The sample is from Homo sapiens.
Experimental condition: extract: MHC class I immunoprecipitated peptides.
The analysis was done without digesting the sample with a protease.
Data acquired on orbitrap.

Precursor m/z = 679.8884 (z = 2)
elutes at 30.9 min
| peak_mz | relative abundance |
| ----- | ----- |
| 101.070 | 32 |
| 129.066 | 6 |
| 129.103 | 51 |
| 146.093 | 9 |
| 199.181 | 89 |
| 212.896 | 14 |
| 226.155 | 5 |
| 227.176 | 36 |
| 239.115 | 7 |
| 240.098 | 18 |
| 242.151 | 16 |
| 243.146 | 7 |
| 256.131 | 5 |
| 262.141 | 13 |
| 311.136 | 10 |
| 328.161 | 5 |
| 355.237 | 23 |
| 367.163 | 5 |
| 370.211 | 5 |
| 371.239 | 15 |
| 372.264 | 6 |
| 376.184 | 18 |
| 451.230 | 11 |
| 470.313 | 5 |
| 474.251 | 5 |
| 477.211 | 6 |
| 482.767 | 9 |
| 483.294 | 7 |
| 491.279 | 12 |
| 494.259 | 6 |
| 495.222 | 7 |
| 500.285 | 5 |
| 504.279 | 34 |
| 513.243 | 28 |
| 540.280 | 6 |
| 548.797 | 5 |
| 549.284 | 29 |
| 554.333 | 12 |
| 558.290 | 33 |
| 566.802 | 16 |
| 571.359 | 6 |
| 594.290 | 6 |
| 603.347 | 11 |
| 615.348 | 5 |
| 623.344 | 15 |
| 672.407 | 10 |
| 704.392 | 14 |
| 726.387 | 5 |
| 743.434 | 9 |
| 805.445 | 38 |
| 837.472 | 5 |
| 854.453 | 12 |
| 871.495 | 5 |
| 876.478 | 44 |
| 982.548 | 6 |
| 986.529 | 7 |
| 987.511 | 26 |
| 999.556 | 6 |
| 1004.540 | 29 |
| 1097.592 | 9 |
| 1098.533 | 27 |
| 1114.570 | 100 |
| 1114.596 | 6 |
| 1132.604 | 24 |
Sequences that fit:
1. LIQQATTVKNKD [99%]
PTMs: none | Calculated monoisotopic mass: 1357.7565 Da | Intensity explained: 56% | Backbone bonds with an ion: 10 of 11 | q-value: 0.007 | From protein: Large ribosomal subunit protein uL6 (RPL9, P32969) | Residues: 160-171 | Species: Homo sapiens | Neutral mass: 1357.762 Da
Labelled peaks:
y(2)	262.141
y(3)	376.184
y(4)	504.279
y(5)	603.347
y(6)	704.392
y(7)	805.445
y(8)	876.478
y(9)	1004.540
y(10)	1132.604
y(10)^2+	566.802
y(11)^2+	623.344
b(2)	227.176
b(3)	355.237
b(4)	483.294
b(5)	554.333
y(9)-18	986.529
y(9)-17	987.511
y(9)-17^2+	494.259
y(10)-18	1114.596
y(10)-17^2+	558.290
a(2)	199.181
int IQ	242.151
int KN	243.146
int QQA	328.161
int IQQ	370.211
int KNK	371.239
int VKNK	470.313
imm(Q)	101.070